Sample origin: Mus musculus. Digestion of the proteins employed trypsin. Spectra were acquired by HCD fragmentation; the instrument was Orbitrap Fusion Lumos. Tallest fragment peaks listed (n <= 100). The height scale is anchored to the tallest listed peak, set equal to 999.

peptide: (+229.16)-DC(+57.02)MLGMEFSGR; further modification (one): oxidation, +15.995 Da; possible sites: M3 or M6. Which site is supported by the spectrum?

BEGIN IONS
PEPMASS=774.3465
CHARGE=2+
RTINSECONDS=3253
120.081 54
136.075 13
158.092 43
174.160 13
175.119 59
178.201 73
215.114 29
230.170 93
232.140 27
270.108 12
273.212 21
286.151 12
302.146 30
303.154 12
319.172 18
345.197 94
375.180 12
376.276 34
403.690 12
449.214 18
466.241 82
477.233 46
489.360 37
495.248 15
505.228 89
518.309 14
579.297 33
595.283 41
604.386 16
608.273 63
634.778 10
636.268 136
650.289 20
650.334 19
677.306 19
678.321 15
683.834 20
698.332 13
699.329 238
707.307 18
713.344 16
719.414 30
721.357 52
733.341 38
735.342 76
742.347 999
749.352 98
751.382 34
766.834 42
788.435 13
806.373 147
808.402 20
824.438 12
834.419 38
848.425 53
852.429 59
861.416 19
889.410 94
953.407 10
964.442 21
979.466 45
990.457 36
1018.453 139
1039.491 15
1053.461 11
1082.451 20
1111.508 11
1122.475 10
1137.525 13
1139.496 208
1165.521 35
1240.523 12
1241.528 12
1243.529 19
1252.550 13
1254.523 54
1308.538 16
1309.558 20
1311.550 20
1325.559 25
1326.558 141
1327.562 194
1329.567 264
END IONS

M6, not M3, is consistent with b(3) at 636.268, b(4) at 749.352 and b(5) at 806.373. Site = M6; peptide = (+229.16)-DC(+57.02)MLGM(+15.99)EFSGR.

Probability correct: 0.99
Fragment annotation: imm F = 120.081; y(1)-17 = 158.092; y(1) = 175.119; y(2)-17 = 215.114; tag ion = 230.170; y(2) = 232.140; y(3)-17 = 302.146; y(3) = 319.172; b(1) = 345.197; y(4)-17 = 449.214; y(4) = 466.241; a(2) = 477.233; b(2) = 505.228; y(5) = 595.283; a(3) = 608.273; b(3) = 636.268; y(6)-64 = 678.321; a(4) = 721.357; y(7)-64 = 735.342; parent-64^2 = 742.347; b(4) = 749.352; b(5) = 806.373; y(8)-64 = 848.425; b(6)-64 = 889.410; b(6) = 953.407; y(9)-64 = 979.466; b(7)-64 = 1018.453; b(7) = 1082.451; y(10)-64 = 1139.496; b(8)-64 = 1165.521; b(9)-64 = 1252.550